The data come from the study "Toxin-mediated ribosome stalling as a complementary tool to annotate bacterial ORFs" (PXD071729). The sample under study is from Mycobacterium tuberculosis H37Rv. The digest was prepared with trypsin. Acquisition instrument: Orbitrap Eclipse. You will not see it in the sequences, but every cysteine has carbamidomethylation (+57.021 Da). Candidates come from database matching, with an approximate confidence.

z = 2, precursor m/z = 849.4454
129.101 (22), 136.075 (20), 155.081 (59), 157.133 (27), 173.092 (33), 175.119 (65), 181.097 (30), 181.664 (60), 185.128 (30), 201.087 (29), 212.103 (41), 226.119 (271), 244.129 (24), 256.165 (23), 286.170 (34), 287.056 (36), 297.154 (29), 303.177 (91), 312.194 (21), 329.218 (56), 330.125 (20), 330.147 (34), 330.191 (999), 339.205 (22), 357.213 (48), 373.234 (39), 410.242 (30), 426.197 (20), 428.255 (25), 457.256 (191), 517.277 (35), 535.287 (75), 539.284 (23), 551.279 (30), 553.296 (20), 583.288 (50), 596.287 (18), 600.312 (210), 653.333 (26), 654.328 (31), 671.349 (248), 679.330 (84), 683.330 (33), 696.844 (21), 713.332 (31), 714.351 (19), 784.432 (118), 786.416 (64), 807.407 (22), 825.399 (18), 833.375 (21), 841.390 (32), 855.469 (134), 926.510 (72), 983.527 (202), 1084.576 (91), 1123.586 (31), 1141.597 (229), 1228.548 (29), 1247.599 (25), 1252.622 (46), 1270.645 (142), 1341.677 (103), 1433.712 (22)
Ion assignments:
* 155.081 = b2-18
* 157.133 = internal-AL-28
* 173.092 = b2
* 175.119 = y1
* 185.128 = internal-AL
* 201.087 = internal-AE
* 226.119 = b3-18
* 244.129 = b3
* 256.165 = internal-ALA
* 303.177 = y3
* 329.218 = a4
* 339.205 = b4-18
* 357.213 = b4
* 410.242 = b5-18
* 426.197 = internal-PAEGA
* 428.255 = b5
* 539.284 = b6-18
* 583.288 = y6-17
* 600.312 = y6
* 653.333 = y7-18
* 654.328 = y7-17
* 671.349 = y7
* 784.432 = y8
* 855.469 = y9
* 926.510 = y10
* 983.527 = y11
* 1084.576 = y12
* 1123.586 = y13-18
* 1141.597 = y13
* 1252.622 = y14-18
* 1270.645 = y14
* 1341.677 = y15
Candidate sequences:
#1 ATALAEGTGAAIAPAEGAR (99%)
Modified residues: none | Error: +1.1 ppm | Explained intensity: 55% | From protein: Mycolipanoate synthase (msl3, A0A089QRB9) | Position in protein: 1927-1945 | Protein's organism: Mycobacterium tuberculosis